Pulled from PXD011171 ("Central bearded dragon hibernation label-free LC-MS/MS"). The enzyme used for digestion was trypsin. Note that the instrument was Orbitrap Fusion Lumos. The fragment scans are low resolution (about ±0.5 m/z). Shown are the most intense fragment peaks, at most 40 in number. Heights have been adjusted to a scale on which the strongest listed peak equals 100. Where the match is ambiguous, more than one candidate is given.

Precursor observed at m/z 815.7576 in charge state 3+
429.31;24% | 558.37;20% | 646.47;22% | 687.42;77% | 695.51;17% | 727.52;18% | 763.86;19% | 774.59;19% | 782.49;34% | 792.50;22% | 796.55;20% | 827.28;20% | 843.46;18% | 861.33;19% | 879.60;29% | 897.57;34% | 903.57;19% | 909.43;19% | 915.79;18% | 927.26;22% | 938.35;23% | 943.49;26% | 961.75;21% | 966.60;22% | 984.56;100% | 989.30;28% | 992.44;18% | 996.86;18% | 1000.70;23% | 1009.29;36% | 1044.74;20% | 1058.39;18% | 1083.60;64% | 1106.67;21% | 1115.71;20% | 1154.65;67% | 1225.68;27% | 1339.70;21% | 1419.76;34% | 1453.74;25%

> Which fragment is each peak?
695.51 -> y6; 782.49 -> y7 +S; 897.57 -> y8 +D; 984.56 -> y9 +S; 1083.60 -> y10 +V; 1154.65 -> y11 +A; 1225.68 -> y12 +A; 1339.70 -> y13 +N; 1453.74 -> y14 +N; 727.52 -> y14^2; 827.28 -> y16^2 +SI; 1009.29 -> y19^2 +YSL; 1115.71 -> y21^2 +NV; 429.31 -> b4; 792.50 -> b7 +YSL; 879.60 -> b8 +S; 992.44 -> b9 +I; 1106.67 -> b10 +N; 646.47 -> b12^2 +NA; 966.60 -> y9-H2O

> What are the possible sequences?
SKNVYSLSINNAAVSDSGKYTVK
Est. probability: 99%

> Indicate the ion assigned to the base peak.
The ion y9 accounts for m/z 984.56: the last 9 residues (SDSGKYTVK), charge 1+.